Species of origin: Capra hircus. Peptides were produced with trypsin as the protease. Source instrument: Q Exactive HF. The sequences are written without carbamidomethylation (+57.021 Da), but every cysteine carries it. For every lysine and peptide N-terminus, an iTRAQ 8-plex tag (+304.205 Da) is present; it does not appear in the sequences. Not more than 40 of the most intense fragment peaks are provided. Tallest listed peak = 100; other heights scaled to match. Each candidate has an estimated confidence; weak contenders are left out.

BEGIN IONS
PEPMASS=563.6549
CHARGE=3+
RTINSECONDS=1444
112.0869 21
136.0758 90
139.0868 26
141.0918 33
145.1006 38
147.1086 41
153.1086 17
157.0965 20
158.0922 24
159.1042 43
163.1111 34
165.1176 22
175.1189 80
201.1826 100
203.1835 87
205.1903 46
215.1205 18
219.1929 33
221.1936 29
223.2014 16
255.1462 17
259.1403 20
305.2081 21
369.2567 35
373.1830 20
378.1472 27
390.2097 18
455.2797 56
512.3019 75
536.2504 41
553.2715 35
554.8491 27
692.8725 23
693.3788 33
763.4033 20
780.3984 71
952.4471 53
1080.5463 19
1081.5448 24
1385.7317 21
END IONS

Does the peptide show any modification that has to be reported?
The answer is no.

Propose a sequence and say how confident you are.
1) KGDNIYNTR	99%

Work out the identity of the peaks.
112.09: imm. R-NH3, 136.08: imm. Y, 158.09: y_1-NH3, 175.12: y_1, 259.14: y_2-NH3, 369.26: b_1²⁺, 373.18: y_3-NH3, 390.21: y_3, 455.28: b_3²⁺, 512.30: b_4²⁺, 536.25: y_4-NH3, 553.27: y_4, 780.40: y_6, 952.45: y_8

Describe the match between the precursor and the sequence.
Calculated m/z: 563.6562; error: -2.3 ppm.

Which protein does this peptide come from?
Elongation factor G, mitochondrial (GFM1, A0A452EPF2), residues 382 to 390; it is shared, with other genes numbering 1.